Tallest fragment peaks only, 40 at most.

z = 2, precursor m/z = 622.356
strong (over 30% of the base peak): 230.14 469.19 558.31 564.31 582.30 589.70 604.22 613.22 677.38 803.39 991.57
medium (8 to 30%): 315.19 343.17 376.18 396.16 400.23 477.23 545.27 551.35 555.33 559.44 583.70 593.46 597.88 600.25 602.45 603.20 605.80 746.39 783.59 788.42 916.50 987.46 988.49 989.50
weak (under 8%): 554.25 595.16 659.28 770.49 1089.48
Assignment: [TMT6plex]-LGS[Phospho]LSTK[TMT6plex] (secure)
Matched intensity: 50%
Bonds covered: 6 of 6
Protein match: Perilipin-2 (PLIN2, Q99541)
Position in protein: 220-226
Organism: Homo sapiens
Order not shown by the fragments: none
Matched peaks: 376.18 is y1, 477.23 is y2, 564.31 is y3, 677.38 is y4, 343.17 is b1, 400.23 is b2, 659.28 is y4-18, 746.39 is y5-98, 803.39 is y6-98, 469.19 is b3-98, 582.30 is b4-98, 770.49 is b6-98, 315.19 is a1, 613.22 is precursor-18(2+)

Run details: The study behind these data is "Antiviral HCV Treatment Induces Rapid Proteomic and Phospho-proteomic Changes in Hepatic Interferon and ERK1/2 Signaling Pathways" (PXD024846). Organism: Homo sapiens. These spectra were measured on Orbitrap Fusion. Fragment tolerance: 0.5 m/z.